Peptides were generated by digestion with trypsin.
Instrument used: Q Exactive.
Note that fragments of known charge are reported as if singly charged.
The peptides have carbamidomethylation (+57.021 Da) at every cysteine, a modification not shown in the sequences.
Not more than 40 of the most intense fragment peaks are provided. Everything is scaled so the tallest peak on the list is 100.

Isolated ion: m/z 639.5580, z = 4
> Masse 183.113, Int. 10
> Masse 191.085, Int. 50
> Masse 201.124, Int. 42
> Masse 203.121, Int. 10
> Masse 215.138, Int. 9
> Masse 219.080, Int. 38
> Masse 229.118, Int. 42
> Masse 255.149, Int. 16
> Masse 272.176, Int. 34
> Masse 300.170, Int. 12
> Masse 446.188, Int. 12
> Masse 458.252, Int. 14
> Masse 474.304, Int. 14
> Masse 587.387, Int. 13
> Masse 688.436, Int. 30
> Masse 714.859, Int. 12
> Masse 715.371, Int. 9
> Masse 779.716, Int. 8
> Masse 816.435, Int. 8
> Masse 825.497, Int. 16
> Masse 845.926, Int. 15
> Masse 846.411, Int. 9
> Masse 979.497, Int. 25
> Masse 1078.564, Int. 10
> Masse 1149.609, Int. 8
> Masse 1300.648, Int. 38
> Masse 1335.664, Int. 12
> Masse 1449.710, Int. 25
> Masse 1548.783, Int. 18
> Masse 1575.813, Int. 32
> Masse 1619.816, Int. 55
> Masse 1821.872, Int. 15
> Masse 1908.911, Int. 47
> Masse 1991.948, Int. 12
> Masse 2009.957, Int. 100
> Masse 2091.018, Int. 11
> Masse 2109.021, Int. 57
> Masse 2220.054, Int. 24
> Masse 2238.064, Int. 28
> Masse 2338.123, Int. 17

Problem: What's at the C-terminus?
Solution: The residue is arginine (R).

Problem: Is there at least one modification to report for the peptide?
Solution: Modifications to report: none.

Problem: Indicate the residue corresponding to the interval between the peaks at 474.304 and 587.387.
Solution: Gap 113.083: leucine or isoleucine (L/I), residue mass 113.084.

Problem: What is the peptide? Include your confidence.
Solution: SMVEVTSMDFKGDDSTHTIVSLR (confidence 99%)

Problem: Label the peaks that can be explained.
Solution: 474.304 y4 | 587.387 y5 | 688.436 y6 | 825.497 y7 | 1300.648 y12 | 1575.813 y14 | 845.926 y15++ | 1821.872 y16 | 1908.911 y17 | 2009.957 y18 | 2109.021 y19 | 2238.064 y20 | 779.716 y21+++ | 219.080 b2 | 1991.948 y18-H2O | 2091.018 y19-H2O | 2220.054 y20-H2O | 191.085 a2 | 183.113 internal VT-H2O | 201.124 internal VT | 215.138 internal TI | 229.118 internal VE

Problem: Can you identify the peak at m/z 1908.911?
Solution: For m/z 1908.911, the assignment is y17: the last 17 residues (SMDFKGDDSTHTIVSLR), charge 1+.